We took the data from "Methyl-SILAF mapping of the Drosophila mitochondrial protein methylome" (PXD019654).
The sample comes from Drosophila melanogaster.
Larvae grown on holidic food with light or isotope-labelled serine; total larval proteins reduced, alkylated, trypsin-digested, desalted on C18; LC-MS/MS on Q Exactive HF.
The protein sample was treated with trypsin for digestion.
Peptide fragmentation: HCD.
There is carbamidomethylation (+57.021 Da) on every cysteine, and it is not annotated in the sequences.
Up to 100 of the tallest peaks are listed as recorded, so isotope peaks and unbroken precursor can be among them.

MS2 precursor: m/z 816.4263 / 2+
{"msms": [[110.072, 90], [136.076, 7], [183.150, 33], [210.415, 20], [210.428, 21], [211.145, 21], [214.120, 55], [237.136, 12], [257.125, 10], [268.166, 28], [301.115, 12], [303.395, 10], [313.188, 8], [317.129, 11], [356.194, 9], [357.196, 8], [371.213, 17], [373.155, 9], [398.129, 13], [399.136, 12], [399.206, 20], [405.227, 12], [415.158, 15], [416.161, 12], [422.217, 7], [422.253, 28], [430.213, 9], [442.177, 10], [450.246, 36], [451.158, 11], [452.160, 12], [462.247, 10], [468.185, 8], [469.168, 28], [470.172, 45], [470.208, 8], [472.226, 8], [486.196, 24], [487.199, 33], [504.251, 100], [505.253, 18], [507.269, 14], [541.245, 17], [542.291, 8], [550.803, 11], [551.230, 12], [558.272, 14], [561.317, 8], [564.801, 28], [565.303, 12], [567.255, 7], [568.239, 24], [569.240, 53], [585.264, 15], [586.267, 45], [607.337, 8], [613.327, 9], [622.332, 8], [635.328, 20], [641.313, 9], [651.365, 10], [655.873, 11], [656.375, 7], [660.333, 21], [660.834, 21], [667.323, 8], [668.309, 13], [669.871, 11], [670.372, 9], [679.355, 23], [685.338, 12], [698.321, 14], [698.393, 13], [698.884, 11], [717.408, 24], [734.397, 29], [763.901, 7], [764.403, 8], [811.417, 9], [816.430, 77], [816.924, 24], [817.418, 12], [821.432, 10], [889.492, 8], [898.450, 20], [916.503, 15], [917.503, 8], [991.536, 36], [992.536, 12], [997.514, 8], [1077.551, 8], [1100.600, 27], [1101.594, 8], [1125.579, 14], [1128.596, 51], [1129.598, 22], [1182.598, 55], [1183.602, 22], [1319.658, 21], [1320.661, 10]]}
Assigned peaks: 504.251 y5, 110.072 H immonium, 214.120 b2, 1182.598 y13, 1128.596 b12, 450.246 b4, 991.536 b11, 183.150 internal PI-CO, 734.397 b8, 422.253 a4, 564.801 b12++, 268.166 internal PIG, 1100.600 a12, 1129.598 b12 M+1, 1183.602 y13 M+1, 660.333 y14++, 211.145 internal PI, 1319.658 y14, 660.834 y14++ M+1, 635.328 b7, 898.450 y9, 399.206 internal PIGM, 505.253 y5 M+1, 916.503 b10-H2O, 1125.579 y12, 507.269 b5, 405.227 internal IGHP, 992.536 b11 M+1, 237.136 internal VH, 565.303 b12++ M+1, 669.871 b14++, 821.432 b9, 1320.661 y14 M+1, 670.372 b14++ M+1, 811.417 y8, 613.327 b13++, 641.313 y6, 607.337 a7, 313.188 b3, 764.403 b16++ M+1, 917.503 b10-H2O M+1, 997.514 y10, 763.901 b16++
Sequence: VNVHGGAVSIGHPIGMS
Certainty: confident
Share of listed intensity explained: 53%; Backbone bonds with an ion: 12 of 16; Termini: one end was not made by the enzyme